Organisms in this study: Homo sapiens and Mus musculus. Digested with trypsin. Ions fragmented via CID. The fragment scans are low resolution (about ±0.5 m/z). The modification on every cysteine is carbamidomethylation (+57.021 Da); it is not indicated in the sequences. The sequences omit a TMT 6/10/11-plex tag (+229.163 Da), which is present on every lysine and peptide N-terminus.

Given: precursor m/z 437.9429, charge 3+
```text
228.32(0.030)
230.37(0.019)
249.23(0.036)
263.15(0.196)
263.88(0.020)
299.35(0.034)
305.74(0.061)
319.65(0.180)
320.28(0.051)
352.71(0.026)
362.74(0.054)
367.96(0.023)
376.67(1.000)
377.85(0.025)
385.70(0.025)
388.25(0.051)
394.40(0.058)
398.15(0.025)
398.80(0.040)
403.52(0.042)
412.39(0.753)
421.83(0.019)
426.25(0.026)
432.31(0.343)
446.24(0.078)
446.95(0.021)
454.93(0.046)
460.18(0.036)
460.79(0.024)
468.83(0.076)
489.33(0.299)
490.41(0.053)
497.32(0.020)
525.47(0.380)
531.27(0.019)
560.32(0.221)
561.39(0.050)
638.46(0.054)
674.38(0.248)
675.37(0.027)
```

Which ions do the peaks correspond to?
mz,ion
489.33,y2 +LK
560.32,y3 +A
674.38,y4 +N
394.40,y5(2+) +L
388.25,b2 +SA
525.47,b3 +H
263.15,b3(2+)
638.46,b4 +L
319.65,b4(2+)
376.67,b5(2+) +N
412.39,b6(2+) +A
468.83,b7(2+) +L
497.32,a3
432.31,parent-H2O(3+)
490.41,y2+i
561.39,y3+i
675.37,y4+i

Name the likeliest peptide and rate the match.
{"SAHLNALK": 0.99}

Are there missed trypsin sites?
No missed cleavages.

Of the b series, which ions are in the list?
b2, b3, b4, b5, b6 and b7.